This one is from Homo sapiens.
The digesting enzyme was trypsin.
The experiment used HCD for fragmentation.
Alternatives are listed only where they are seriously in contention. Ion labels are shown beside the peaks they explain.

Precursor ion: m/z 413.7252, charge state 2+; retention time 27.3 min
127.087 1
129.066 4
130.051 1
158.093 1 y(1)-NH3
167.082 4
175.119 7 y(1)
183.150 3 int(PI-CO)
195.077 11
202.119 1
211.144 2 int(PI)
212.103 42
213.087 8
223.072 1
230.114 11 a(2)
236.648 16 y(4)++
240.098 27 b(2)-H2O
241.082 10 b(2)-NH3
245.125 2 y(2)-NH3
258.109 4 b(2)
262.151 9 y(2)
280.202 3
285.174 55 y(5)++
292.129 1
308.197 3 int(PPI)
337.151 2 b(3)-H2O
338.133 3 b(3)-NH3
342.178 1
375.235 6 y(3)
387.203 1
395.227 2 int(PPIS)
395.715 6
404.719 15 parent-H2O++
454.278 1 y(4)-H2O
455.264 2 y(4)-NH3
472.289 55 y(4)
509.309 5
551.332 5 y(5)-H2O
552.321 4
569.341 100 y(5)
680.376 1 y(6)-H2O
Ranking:
#1 QEPPISR - 99%
Modifications: none | Precursor mass error: +1.7 ppm | Bonds covered: 5 of 6 | Protein match: Alsin (ALS2, Q96Q42) | Location: 1026-1032 | Precursor neutral mass: 825.436 Da | Residues whose order the peaks leave open: Q1-E2